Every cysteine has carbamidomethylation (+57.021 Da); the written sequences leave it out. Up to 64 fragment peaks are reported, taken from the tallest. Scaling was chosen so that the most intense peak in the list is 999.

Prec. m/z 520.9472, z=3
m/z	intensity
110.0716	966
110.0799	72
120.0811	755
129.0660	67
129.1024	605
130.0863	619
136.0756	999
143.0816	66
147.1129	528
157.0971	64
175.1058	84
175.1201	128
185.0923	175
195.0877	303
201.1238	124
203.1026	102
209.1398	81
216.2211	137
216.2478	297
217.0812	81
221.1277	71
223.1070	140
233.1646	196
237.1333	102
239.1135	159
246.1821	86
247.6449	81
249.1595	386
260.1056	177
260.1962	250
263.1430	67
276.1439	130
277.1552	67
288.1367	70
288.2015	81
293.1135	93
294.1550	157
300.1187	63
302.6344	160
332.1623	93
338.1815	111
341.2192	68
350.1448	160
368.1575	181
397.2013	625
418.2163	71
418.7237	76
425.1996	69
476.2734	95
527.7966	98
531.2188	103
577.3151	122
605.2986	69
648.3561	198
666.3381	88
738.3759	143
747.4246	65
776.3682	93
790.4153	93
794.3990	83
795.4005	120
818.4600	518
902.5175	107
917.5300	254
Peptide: IYETHVGIATSELK
Assignment confidence: confident
Modifications: none
Formula: C70H113N17O23
Theoretical neutral mass: 1559.8195 Da
Precursor mass error: +0.2 ppm
Matched intensity: 57%
Bond coverage: 9 of 13
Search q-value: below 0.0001
Protein's organism: Echinococcus multilocularis
Fragment annotation: 110.0716 [H immonium], 129.1024 [y1-H2O], 130.0863 [y1-NH3], 136.0756 [Y immonium], 147.1129 [y1], 157.0971 [int(VG)], 209.1398 [int(HV-CO)], 217.0812 [int(SE)], 237.1333 [int(HV)], 239.1135 [int(TH)], 249.1595 [a2], 260.1962 [y2], 277.1552 [b2], 293.1135 [int(YE)], 294.1550 [int(HVG)], 338.1815 [int(THV)], 341.2192 [int(VGIA)], 350.1448 [int(ETH-H2O)], 368.1575 [int(ETH)], 476.2734 [y4], 527.7966 [y10++], 531.2188 [int(YETH)], 577.3151 [y5], 648.3561 [y6], 818.4600 [y8], 917.5300 [y9]

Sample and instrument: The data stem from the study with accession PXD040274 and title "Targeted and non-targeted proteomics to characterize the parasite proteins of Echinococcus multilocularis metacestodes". Source organism: Echinococcus multilocularis. The study characterises the proteome of in vitro grown Echinococcus multilocularis metacestodes, comparing vesicle tissue, vesicle fluid and conditioned culture medium, plus vesicle fluid from infected mice, and uses targeted proteomics to follow uptake of HA-tagged antigen B subunits. Proteins were subjected to digestion with trypsin. Fragmentation was done with HCD.